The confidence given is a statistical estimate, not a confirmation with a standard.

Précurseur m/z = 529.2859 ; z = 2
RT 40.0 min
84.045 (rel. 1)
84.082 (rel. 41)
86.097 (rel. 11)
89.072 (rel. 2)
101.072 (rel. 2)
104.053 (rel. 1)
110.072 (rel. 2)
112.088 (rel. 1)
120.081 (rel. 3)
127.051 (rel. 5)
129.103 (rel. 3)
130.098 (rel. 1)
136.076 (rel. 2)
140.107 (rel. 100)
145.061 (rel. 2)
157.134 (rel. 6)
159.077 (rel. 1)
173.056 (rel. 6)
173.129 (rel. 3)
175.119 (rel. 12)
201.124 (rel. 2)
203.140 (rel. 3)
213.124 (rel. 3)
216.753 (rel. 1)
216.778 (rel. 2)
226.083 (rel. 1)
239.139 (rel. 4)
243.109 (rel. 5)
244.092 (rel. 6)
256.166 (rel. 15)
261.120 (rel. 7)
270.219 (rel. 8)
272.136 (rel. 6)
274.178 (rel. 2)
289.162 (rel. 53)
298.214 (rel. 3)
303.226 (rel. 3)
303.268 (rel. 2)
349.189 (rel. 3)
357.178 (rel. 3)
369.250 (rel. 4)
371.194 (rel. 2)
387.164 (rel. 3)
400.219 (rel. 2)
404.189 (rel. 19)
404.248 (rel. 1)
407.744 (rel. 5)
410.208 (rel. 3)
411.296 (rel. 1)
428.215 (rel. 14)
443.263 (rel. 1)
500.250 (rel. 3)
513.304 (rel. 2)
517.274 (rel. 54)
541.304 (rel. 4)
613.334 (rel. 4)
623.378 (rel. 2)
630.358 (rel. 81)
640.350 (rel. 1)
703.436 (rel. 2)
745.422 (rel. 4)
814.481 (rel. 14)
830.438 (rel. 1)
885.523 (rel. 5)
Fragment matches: 630.358 -> y5, 517.274 -> y4, 289.162 -> y2, 404.189 -> y3, 256.166 -> int(AK[Propionyl]), 428.215 -> b4, 814.481 -> y6, 175.119 -> y1, 86.097 -> immonium L/I, 270.219 -> int(K[Propionyl]I-CO), 272.136 -> y2-NH3, 173.056 -> b2, 244.092 -> b3, 885.523 -> y7, 407.744 -> y6++, 613.334 -> y5-NH3, 541.304 -> b5, 369.250 -> int(AK[Propionyl]I), 410.208 -> b4-H2O, 500.250 -> y4-NH3, 298.214 -> int(K[Propionyl]I), 387.164 -> y3-NH3, 371.194 -> int(DAK[Propionyl]), 145.061 -> a2, 513.304 -> a5, 400.219 -> a4, 443.263 -> y7++, 226.083 -> b3-H2O, 112.088 -> immonium R-NH3, 411.296 -> int(K[Propionyl]IL)
Plausible peptides: {"GDAK[Propionyl]ILDNR": "90%"}
Elemental formula: C44H76N14O16 | Calculated monoisotopic mass: 1056.5564 Da | Precursor mass error: +0.8 ppm | Backbone bonds with an ion: 7 of 8 | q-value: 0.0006 | From protein: Mannose-6-phosphate isomerase (MPI, P34949) | Taxon: Homo sapiens | Measured neutral mass: 1056.557 Da | Stretches of unproven order: G1-D2

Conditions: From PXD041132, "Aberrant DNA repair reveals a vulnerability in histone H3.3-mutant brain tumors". The analysed material came from Homo sapiens. Experimental condition: strain: U2OS; material: cells (histone gel bands from total extract). The protease used was trypsin. The mass spectrometer used was Q Exactive HF, with HCD as the fragmentation method.